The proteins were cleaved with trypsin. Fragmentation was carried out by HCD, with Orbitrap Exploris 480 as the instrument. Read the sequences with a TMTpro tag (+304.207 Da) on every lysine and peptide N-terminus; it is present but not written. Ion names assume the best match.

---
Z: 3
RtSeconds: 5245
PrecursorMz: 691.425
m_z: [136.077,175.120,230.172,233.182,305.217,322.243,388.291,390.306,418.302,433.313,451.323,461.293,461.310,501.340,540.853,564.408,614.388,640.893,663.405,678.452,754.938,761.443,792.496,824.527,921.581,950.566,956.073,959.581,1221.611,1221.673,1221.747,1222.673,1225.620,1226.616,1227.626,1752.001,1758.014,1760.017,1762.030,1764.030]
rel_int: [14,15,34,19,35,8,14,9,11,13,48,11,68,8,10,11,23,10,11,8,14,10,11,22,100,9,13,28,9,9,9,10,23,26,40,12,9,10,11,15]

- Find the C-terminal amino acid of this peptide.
  Lysine, symbol K.

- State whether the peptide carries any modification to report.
  No.

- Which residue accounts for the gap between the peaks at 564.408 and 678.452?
  Spacing 114.044 -> asparagine (N), residue mass 114.043.

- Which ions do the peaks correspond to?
  451.323 → y1
564.408 → y2
678.452 → y3
792.496 → y4
1222.673 → y8
418.302 → b1
540.853 → b4^2
640.893 → b6^2
754.938 → b8^2
433.313 → y1-H2O
390.306 → a1
305.217 → cleaved tag

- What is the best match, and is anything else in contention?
  LKETAENNLK - firm, 99%

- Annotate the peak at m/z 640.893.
  At m/z 640.893 the ion is b6^2, which denotes the first 6 residues (LKETAE), charge 2+.

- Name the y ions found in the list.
  y1, y2, y3, y4 and y8.